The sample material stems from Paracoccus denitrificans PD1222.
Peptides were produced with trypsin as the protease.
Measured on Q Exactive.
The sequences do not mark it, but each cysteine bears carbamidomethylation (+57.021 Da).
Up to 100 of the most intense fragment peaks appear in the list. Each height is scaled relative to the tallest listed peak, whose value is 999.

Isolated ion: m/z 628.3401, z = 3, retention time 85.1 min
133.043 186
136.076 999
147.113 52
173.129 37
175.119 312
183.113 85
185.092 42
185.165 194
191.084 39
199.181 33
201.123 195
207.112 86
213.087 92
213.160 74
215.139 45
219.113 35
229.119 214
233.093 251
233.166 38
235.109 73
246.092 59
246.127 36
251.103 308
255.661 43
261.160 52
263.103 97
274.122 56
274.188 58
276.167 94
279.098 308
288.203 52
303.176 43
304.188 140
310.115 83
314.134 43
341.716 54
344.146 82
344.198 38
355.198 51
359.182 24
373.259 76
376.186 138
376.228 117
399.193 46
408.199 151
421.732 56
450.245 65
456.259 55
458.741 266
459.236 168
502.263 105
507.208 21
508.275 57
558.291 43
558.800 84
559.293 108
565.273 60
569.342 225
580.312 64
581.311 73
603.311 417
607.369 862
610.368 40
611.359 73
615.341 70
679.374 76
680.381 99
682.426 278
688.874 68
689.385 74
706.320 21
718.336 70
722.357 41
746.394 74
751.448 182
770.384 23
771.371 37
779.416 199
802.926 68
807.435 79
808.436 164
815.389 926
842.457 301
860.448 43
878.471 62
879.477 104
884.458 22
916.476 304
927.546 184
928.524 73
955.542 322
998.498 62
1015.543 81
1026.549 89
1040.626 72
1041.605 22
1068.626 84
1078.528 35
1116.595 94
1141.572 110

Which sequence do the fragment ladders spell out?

The precursor's neutral mass is 1881.998 Da, given m/z 628.3401 and charge 3+.

y series from the C-terminal end, starting value H2O + H+ (19.018):
y1 175.119: +156.101 = R
y2 276.167: +101.048 = T
y4 502.263: +226.096 = a gap that fits E + P (order open)
y5 603.311: +101.048 = T
y6 718.336: +115.025 = D
y7 815.389: +97.053 = P
Last y ion to whole peptide (MH+): 1067.62 = a gap (residues unknown)

b series, reading in from the N-terminus, initial value a proton (1.007):
b? 456.259: +455.252 = a gap (residues unknown)
b? 569.342: +113.083 = L/I
b? 682.426: +113.084 = L/I
b? 842.457: +160.031 = C(+57.02)
b? 955.542: +113.085 = L/I
b? 1068.626: +113.084 = L/I

These singly charged ions give only part of the sequence: {455.252}LLCLLPDT{226.096}TR. Mass does not tell L from I, so L stands for either.

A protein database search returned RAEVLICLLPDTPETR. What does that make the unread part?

The gap of 455.252 is RAEV, calculated 455.249.
The gap of 226.096 is PE, calculated 226.095.
Its calculated mass is 1881.998 Da, and the precursor gives 1881.998.

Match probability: 99%
Ions assigned:
815.39	y7
603.31	y5
955.54	b8
175.12	y1
842.46	b7
682.43	b6
569.34	b5
133.04	immonium C(cam)
927.55	a8
408.20	y7++
502.26	y4
276.17	y2
1068.63	b9
1040.63	a9
718.34	y6
421.73	b7++
456.26	b4
341.72	b6++
399.19	y7-H2O++
314.13	int PDT
Likely interfering peptide: IDFAQVYELR/2 at m/z 627.33, with b2 229.12, y2 288.20, b3 376.19, y4 580.31, y5 679.37, y6 807.44, y7 878.47